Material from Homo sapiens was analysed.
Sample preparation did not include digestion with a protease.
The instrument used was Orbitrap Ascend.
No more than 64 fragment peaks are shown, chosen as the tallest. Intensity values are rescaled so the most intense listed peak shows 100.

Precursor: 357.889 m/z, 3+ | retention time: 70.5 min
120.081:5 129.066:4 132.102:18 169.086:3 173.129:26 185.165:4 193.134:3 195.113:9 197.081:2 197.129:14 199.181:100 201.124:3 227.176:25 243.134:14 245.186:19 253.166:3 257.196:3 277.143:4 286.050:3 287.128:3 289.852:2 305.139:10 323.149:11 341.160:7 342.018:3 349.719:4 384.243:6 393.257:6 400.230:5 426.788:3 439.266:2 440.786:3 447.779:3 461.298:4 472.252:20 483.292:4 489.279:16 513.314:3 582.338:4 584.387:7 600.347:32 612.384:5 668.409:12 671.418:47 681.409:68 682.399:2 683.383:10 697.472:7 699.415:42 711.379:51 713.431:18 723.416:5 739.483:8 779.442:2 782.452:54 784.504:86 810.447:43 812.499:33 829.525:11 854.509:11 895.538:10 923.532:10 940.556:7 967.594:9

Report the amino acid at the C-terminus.
The residue is leucine or isoleucine (L/I).

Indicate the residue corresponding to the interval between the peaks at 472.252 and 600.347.
Observed 128.095, residue mass 128.095, matched to lysine (K).

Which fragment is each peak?
132.102 y1
173.129 a2
201.124 b2
243.134 y2-NH3
400.230 internal RDK
472.252 b4
513.314 internal LRDK
582.338 b5-H2O
600.347 b5
671.418 a6
681.409 b6-H2O
699.415 b6
784.504 a7
812.499 b7
854.509 y7-NH3
923.532 b8-NH3
940.556 b8
967.594 y8-NH3

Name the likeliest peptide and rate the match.
SLRDKVLQL
Estimated probability: 0.99
Alternative assignments: none

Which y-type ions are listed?
y1.

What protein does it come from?
Integrator complex subunit 3 (INTS3, Q68E01), residues 578 to 586.